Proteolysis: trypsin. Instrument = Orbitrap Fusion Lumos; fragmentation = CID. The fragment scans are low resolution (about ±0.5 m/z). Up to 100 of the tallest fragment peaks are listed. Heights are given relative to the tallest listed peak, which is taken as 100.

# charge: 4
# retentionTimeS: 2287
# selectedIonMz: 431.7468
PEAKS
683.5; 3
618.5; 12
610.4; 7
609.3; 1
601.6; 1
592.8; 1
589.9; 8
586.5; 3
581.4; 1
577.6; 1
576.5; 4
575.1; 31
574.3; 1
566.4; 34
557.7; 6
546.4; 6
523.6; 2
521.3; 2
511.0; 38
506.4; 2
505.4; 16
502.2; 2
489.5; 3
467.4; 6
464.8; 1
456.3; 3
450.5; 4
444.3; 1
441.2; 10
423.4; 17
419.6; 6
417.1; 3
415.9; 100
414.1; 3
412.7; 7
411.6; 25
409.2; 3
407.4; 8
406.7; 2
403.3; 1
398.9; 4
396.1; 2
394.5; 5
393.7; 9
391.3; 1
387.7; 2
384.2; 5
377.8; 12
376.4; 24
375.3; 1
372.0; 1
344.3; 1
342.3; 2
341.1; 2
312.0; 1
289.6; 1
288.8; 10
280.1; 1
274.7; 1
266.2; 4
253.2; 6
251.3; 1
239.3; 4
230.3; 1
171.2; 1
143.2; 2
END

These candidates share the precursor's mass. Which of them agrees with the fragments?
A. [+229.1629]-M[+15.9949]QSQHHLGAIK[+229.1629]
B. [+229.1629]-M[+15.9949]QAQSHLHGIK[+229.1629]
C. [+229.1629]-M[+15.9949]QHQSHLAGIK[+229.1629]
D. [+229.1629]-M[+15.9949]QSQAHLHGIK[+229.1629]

B
Ion types: b and y; matched: 11 for A, 23 for B, 12 for C and 21 for D.

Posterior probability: 0.99
Peak annotations: {"511.0": "y7++", "575.1": "y8++", "376.4": "y1", "505.4": "b2", "618.5": "b9++", "288.8": "b3++", "393.7": "b8+++", "589.9": "b8++", "467.4": "y6++", "546.4": "y3", "576.5": "b3", "398.9": "y5++", "489.5": "y2", "683.5": "y4", "506.4": "b2 isotope", "577.6": "b3 isotope"}